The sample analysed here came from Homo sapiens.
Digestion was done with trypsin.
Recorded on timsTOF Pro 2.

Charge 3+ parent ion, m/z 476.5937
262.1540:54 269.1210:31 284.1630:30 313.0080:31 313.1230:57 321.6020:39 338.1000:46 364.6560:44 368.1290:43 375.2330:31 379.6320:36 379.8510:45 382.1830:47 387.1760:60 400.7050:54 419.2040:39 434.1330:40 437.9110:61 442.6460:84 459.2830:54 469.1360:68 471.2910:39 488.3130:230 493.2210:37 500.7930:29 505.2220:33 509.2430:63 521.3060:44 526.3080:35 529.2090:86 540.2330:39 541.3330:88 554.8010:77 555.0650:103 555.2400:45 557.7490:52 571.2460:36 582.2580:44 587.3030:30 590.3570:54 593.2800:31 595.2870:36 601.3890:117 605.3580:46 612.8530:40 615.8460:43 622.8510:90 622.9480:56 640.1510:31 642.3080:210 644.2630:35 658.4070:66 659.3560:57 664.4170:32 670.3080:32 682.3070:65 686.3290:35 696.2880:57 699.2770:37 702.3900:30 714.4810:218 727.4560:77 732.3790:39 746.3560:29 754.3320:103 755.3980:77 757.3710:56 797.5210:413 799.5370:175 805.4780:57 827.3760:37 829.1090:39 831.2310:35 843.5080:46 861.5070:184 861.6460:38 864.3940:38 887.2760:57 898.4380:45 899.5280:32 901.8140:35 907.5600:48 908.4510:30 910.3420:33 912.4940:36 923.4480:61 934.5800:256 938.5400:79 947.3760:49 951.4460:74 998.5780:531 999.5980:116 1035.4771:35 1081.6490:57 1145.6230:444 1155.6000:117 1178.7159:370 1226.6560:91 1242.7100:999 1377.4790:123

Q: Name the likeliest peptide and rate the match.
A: GQPFHM[Oxidation]LLLLSR - 99%

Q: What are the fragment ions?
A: y2 at 262.15; y3 at 375.23; int PFH at 382.18; y4-NH3 at 471.29; y4 at 488.31; y5 at 601.39; y10-H2O++ at 612.85; b6-H2O at 696.29; y6 at 714.48; y7-CH4SO at 797.52; b7 at 827.38; y7-H2O at 843.51; y7 at 861.51; b8-NH3 at 923.45; y8-CH4SO at 934.58; y8 at 998.58; y9-CH4SO at 1081.65; y9 at 1145.62; y10 at 1242.71

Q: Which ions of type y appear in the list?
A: y2, y3, y4, y5, y6, y7, y8, y9 and y10.